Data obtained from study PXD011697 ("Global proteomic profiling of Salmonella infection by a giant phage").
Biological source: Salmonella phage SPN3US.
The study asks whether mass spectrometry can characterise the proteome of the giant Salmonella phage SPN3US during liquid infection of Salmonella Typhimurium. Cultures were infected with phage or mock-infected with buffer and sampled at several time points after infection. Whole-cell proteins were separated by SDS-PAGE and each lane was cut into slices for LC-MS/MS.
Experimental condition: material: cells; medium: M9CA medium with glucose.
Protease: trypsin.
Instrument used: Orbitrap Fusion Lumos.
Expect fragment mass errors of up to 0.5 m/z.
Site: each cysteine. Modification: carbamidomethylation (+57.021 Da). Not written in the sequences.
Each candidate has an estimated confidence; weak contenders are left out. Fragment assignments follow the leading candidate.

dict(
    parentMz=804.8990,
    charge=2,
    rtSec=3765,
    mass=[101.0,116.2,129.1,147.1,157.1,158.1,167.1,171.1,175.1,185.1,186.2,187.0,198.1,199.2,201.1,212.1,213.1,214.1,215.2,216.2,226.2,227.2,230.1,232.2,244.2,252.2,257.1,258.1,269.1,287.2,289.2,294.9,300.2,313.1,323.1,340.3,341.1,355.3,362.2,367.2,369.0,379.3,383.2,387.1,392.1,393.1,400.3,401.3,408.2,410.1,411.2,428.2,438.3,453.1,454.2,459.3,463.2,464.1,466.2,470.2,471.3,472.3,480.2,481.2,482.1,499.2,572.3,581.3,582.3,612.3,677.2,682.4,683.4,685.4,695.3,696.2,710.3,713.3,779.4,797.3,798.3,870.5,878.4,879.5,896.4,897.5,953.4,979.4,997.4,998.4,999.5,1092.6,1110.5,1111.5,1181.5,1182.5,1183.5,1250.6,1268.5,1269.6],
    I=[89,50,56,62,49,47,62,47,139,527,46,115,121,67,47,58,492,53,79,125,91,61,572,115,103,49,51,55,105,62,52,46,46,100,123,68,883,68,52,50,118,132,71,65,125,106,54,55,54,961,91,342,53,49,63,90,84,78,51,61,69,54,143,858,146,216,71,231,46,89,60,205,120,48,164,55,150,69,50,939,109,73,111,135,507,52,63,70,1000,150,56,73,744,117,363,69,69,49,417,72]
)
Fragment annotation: 157.1 = y1-H2O+, 175.1 = y1+, 185.1 = a2+, 213.1 = b2+, 232.2 = y2+, 313.1 = a3+, 323.1 = b3-H2O+, 341.1 = b3+, 379.3 = y3+, 410.1 = b4-H2O+, 428.2 = b4+, 463.2 = y4-NH3+, 471.3 = a5+, 480.2 = y4+, 481.2 = b5-H2O+, 499.2 = b5+, 581.3 = y5+, 582.3 = y5+ isotope, 612.3 = b6+, 695.3 = b7-H2O+, 710.3 = y6+, 713.3 = b7+, 779.4 = y7-H2O+, 797.3 = y7+, 798.3 = y7+ isotope, 878.4 = y8-H2O+, 896.4 = y8+, 897.5 = y8+ isotope, 979.4 = y9-H2O+, 997.4 = y9+, 998.4 = y9+ isotope, 1092.6 = y10-H2O+, 1110.5 = y10+, 1181.5 = y11+, 1182.5 = y11+ isotope, 1250.6 = y12-H2O+, 1268.5 = y12+, 1269.6 = y12+ isotope
Match: [Delta:H(2)C(2)]-DAQSALTVSETTFGR - 80%; else none of these - 20%
Neutral mass: 1607.783 Da